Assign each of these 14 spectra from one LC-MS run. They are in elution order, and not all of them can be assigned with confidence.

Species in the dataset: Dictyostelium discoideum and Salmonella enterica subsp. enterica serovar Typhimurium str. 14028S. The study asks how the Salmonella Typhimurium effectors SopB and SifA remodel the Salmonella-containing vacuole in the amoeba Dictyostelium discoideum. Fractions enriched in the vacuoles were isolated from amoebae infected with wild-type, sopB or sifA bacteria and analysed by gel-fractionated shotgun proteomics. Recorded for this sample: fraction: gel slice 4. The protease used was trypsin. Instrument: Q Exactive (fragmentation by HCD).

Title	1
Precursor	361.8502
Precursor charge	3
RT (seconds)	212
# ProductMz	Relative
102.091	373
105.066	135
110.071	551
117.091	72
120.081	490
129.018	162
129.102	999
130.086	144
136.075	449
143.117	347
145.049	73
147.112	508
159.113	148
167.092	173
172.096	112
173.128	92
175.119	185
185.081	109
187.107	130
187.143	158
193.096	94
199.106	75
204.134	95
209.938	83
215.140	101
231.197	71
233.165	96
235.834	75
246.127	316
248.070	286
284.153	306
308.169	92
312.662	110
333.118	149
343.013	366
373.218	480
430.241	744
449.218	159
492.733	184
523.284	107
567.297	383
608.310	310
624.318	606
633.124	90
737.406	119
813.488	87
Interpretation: VSC(cam)IGH(cam)PTR - fair, 70%; else something unlisted - speculative, 30%
Peak annotations: immonium H 110.071, a2 159.113, y1 175.119, b2 187.107, y4++ 284.153, y5++ 312.662, y3 373.218, y7++ 449.218, y8++ 492.733, y4 567.297, y5 624.318, y6 737.406

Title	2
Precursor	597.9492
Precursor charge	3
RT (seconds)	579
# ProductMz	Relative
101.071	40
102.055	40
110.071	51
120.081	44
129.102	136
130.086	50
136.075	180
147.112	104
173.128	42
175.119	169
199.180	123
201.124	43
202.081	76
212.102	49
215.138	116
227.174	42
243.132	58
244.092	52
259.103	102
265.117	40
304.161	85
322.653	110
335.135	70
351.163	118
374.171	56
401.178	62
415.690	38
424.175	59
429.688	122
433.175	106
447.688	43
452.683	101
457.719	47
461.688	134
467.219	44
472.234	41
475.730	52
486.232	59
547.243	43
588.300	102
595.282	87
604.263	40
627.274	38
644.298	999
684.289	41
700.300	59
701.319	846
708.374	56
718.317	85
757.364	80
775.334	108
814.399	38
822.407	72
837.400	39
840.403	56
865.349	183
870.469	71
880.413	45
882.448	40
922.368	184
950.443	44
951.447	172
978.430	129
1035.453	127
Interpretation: SVHGSSYM(ox)LLPNE(cam)ER - speculative, 25%; else (cam)-SVHGSSYM(ox)LLPNEER - speculative, 20%; else SVH(cam)GSSYM(ox)LLPNEER - speculative, 20%; else something unlisted - speculative, 35%
Peak annotations (first sequence): immonium E 102.055, immonium H 110.071, immonium Y 136.075, y1 175.119, y2 304.161, y5++ 351.163, b8-H2O++ 424.175, b8++ 433.175, y4 604.263, y5-NH3 684.289, b7-H2O 700.300, y5 701.319, b7 718.317, y6 814.399, b8 865.349, a9 950.443, b9 978.430

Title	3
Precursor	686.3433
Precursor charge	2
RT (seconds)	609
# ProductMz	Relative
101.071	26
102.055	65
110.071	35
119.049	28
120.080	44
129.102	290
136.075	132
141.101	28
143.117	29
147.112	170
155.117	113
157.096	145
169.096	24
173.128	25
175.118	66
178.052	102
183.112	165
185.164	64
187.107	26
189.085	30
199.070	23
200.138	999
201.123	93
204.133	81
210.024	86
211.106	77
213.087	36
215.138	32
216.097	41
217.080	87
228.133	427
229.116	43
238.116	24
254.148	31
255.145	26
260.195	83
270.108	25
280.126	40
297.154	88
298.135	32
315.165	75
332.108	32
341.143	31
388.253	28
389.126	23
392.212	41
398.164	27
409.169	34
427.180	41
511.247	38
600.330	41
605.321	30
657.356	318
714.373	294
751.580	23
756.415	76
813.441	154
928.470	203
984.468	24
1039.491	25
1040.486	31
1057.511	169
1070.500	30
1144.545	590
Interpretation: NLSEDVGPD(cam)QLK - fair, 65%; else NLSED(cam)VGPDQLK - speculative, 10%; else something unlisted - speculative, 25%
Peak annotations (first sequence): immonium Q 101.071, immonium E 102.055, y1-H2O 129.102, y1 147.112, internal-VG 157.096, internal-LS-CO 173.128, internal-LS-H2O 183.112, internal-SE-CO 189.085, internal-SE-H2O 199.070, a2 200.138, internal-LS 201.123, b2-NH3 211.106, internal-SE 217.080, b2 228.133, internal-VGP 254.148, y2 260.195, internal-PD(cam) 270.108, b3-H2O 297.154, b3-NH3 298.135, b3 315.165, internal-SED 332.108, y3 388.253, internal-PD(cam)Q 398.164, b4-NH3 427.180, internal-PD(cam)QL 511.247, y5 657.356, y6 714.373, y7 813.441, y8 928.470, y9-H2O 1039.491, y9-NH3 1040.486, y9 1057.511, y10 1144.545

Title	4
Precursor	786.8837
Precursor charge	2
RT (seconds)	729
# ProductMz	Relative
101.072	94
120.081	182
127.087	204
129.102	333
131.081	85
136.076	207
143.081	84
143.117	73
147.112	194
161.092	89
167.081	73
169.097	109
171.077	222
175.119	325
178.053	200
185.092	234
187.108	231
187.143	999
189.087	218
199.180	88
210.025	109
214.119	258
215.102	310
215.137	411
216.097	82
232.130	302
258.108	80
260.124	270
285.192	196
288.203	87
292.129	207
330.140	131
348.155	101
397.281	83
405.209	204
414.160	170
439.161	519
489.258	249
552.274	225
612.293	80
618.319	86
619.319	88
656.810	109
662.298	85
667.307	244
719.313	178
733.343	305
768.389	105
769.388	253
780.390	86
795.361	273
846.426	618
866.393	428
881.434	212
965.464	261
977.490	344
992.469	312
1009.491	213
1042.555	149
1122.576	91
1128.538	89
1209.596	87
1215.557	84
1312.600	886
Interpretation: TSSSSIQTLDFSGNK picked at isotope +1 - firm, 99%
Peak annotations: immonium Q 101.072, immonium F 120.081, y1-H2O 129.102, y1 147.112, a2 161.092, b2-H2O 171.077, b2 189.087, b3-H2O 258.108, y4 405.209, y5 552.274, y6 667.307, y7 780.390, y8 881.434, y9-NH3 992.469, y9 1009.491, y10 1122.576, y11 1209.596

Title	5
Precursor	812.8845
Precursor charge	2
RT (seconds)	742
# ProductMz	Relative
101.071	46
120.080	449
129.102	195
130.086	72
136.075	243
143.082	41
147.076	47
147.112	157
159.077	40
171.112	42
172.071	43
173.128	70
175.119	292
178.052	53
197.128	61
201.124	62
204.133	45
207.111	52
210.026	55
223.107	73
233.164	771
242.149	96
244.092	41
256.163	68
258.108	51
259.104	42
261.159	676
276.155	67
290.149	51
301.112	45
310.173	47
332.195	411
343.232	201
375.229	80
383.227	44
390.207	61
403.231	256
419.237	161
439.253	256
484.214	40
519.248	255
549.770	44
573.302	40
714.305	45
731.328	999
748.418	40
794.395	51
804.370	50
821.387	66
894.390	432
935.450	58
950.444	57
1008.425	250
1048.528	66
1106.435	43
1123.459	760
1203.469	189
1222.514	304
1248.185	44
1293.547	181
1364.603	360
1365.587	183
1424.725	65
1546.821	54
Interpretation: FIAAVN(deam)NYPDENTR - good, 95%
Peak annotations: immonium F 120.080, immonium Y 136.075, internal-AA 143.082, internal-AV 171.112, y1 175.119, a2 233.164, internal-AAV 242.149, internal-EN 244.092, internal-IAA 256.163, b2 261.159, b3 332.195, y3 390.207, b4 403.231, y4 519.248, y6-NH3 714.305, y6 731.328, parent-NH3++ 804.370, y7 894.390, y8 1008.425, y9-NH3 1106.435, y9 1123.459, y10 1222.514, y12 1364.603

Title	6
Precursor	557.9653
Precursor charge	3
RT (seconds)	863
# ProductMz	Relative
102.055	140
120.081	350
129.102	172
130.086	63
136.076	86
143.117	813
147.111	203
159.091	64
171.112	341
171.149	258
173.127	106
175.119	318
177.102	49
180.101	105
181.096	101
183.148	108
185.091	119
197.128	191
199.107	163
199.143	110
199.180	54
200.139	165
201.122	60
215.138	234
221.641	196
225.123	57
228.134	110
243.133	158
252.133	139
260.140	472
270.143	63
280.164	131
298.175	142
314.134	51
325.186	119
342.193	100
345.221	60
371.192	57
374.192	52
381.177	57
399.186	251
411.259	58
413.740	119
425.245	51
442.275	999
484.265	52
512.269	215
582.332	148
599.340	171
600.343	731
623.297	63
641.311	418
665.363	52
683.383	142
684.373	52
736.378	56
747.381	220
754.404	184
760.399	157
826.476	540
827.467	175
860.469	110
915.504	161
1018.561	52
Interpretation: AVPTAELELM(ox)GTPAVR picked at isotope +1 - good, 90%
Peak annotations: immonium E 102.055, a2 143.117, b2 171.112, y1 175.119, y4++ 221.641, internal-PTA-H2O 252.133, internal-PTA 270.143, internal-VPT-H2O 280.164, internal-VPT 298.175, y7-CH4SO++ 342.193, y3 345.221, y7++ 374.192, internal-PTAE 399.186, y4-NH3 425.245, y4 442.275, internal-PTAEL 512.269, y6-H2O 582.332, y6 600.343, internal-PTAELE 641.311, y7-CH4SO 683.383, y7 747.381, y8 860.469

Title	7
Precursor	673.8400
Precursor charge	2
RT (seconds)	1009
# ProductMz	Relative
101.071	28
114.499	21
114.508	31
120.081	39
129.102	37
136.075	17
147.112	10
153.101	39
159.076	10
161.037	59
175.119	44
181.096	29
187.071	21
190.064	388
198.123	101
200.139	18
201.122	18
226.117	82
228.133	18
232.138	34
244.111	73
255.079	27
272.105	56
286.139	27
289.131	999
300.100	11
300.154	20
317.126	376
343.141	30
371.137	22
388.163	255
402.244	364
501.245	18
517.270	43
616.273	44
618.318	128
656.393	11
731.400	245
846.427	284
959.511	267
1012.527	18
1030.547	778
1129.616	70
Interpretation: (cam)-C(cam)VALDITDGLGR - fair, 70%; else something unlisted - speculative, 30%
Peak annotations: y1 175.119, a1 190.064, internal-GLG 228.133, y2 232.138, internal-DGL 286.139, a2 289.131, internal-ALD 300.154, b2 317.126, b3 388.163, y4 402.244, b4 501.245, y5 517.270, b5 616.273, y6 618.318, y7 731.400, y8 846.427, y9 959.511, y10 1030.547, y11 1129.616

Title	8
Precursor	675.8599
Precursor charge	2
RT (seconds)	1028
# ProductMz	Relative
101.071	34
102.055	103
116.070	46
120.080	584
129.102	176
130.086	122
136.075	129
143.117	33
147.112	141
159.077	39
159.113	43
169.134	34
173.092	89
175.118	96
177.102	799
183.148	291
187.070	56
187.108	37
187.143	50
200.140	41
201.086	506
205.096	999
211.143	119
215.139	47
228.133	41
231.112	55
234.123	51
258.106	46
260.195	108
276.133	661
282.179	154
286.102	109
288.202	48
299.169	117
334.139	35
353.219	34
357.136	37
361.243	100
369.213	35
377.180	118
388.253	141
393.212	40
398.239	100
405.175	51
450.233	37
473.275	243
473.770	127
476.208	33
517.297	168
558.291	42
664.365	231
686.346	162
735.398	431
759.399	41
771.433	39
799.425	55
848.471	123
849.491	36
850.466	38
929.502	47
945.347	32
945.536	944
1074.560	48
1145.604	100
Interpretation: GFAEPIAFEGALK picked at isotope +1 - firm, 99%
Peak annotations: immonium E 102.055, immonium F 120.080, y1-H2O 129.102, y1-NH3 130.086, y1 147.112, internal-EG-CO 159.077, internal-AE-CO 173.092, a2 177.102, internal-PI-CO 183.148, internal-EG 187.070, internal-AE 201.086, b2 205.096, internal-PI 211.143, internal-EGA 258.106, y2 260.195, b3 276.133, internal-PIA 282.179, internal-FEG 334.139, a4 377.180, y4 388.253, b4 405.175, y9++ 473.275, y5 517.297, internal-PIAFE 558.291, y6 664.365, b7 686.346, y7 735.398, y9 945.536, y11 1145.604

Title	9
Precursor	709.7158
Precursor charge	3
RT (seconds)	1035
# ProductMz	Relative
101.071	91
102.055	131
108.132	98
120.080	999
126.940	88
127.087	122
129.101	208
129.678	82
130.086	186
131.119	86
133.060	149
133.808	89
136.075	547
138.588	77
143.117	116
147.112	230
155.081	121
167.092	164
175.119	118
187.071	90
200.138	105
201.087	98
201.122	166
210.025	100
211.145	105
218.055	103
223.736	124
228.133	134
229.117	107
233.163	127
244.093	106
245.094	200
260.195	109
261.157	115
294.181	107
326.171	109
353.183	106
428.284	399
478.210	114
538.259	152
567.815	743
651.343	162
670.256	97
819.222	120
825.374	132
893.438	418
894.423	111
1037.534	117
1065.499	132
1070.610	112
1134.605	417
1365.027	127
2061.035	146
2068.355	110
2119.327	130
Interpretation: AHTIDINQVPM(ox)YSIVPAIK picked at isotope +1 - good, 90%
Peak annotations: immonium Q 101.071, y1-H2O 129.101, y1-NH3 130.086, immonium Y 136.075, y1 147.112, y2 260.195, b6++ 326.171, y4 428.284, b5 538.259, y10++ 567.815, b6 651.343, b8 893.438, y10-CH4SO 1070.610, y10 1134.605

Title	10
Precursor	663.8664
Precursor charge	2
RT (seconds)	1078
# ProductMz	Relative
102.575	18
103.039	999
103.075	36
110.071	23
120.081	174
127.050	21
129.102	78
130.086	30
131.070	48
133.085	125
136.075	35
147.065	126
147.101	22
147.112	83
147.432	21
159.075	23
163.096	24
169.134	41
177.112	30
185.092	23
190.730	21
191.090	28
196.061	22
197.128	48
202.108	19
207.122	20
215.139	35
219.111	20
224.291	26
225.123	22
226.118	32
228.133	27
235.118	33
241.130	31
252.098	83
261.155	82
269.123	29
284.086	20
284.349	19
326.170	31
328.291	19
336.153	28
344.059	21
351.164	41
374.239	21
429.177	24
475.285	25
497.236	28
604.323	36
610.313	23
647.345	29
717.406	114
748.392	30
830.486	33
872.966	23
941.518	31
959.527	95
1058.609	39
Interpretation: (cam)-NPVELIETLNK - fair, 65%; else something unlisted - speculative, 35%
Peak annotations: y1-H2O 129.102, y1-NH3 130.086, y1 147.112, a2 241.130, b2-NH3 252.098, y2 261.155, b2 269.123, internal-PVE 326.170, b3-NH3 351.164, y3 374.239, y4 475.285, b4 497.236, y5 604.323, b5 610.313, y6 717.406, y7 830.486, y8-H2O 941.518, y8 959.527, y9 1058.609

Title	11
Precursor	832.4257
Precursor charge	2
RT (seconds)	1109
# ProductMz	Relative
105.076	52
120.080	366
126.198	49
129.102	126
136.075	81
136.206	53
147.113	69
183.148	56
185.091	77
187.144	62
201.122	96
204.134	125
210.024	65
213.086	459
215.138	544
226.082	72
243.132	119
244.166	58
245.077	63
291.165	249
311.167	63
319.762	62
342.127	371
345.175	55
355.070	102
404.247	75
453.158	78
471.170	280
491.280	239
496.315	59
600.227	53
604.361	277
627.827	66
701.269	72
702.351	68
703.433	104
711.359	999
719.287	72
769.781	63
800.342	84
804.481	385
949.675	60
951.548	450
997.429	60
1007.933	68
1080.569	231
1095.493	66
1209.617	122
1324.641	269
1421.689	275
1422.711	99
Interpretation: LEPDEEFTVLSLSGK - firm, 99%
Peak annotations: immonium F 120.080, y1-H2O 129.102, y1 147.113, internal-PD-CO 185.091, internal-TV 201.122, y2 204.134, internal-PD 213.086, a2 215.138, b2 243.132, internal-DE 245.077, y3 291.165, internal-EPD 342.127, internal-SLSG 345.175, y4 404.247, internal-EPDE 471.170, y5 491.280, y6 604.361, y13-H2O++ 702.351, y7 703.433, y13++ 711.359, internal-PDEEFT 719.287, y8 804.481, y9 951.548, y11 1209.617, y12 1324.641, y13 1421.689

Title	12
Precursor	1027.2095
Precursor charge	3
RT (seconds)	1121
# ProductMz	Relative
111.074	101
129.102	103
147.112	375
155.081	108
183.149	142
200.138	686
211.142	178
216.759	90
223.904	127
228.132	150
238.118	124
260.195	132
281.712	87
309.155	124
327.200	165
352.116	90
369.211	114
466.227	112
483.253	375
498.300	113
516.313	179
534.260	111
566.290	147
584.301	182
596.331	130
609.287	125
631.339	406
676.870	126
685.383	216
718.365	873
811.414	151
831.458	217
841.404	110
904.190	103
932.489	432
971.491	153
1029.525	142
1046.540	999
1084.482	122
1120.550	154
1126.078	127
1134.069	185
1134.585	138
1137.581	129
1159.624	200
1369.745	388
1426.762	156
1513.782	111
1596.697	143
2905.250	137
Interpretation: NLPSALNTPGATPTTQSGPLLNTLSDQQLK picked at isotope +2 - fair, 65%; else NLPSALNTPGATPTTQ(deam)SGPLLNTLSDQQLK picked at isotope +1 - speculative, 30%
Peak annotations (first sequence): y1-H2O 129.102, y1 147.112, internal-PG 155.081, internal-LP-CO 183.149, a2 200.138, internal-LP 211.142, b2 228.132, y2 260.195, internal-LPSA 369.211, b5-NH3 466.227, b5 483.253, y4-H2O 498.300, y4 516.313, internal-PSALNT 584.301, b6 596.331, y5 631.339, y12-NH3++ 676.870, y12++ 685.383, y6 718.365, b8 811.414, y7 831.458, y8 932.489, y9-NH3 1029.525, y9 1046.540, b12-NH3 1120.550, y22++ 1134.069, b12 1137.581, y10 1159.624, y12 1369.745, y13 1426.762, y14 1513.782

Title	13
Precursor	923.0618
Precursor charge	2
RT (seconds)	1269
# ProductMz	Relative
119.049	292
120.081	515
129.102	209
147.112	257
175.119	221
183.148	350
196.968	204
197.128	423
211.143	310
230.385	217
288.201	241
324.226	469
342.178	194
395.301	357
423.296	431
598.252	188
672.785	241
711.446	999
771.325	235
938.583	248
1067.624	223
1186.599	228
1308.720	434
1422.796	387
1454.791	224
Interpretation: VPILLNQQNLPNLVLR picked at isotope +1 - good, 90%
Peak annotations: y1 175.119, b2 197.128, y2 288.201, internal-PIL 324.226, a4 395.301, b4 423.296, y6 711.446, y8 938.583, y11 1308.720

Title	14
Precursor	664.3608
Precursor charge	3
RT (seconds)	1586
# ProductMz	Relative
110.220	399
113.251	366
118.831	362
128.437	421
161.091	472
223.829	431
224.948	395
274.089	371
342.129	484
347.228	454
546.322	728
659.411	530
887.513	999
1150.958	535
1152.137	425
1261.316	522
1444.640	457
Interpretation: STDSIASAGTIVDLIAQSLK picked at isotope +1 - tentative, 60%; else something unlisted - tentative, 40%
Peak annotations: a2 161.091, y3 347.228, y5 546.322, y6 659.411, y8 887.513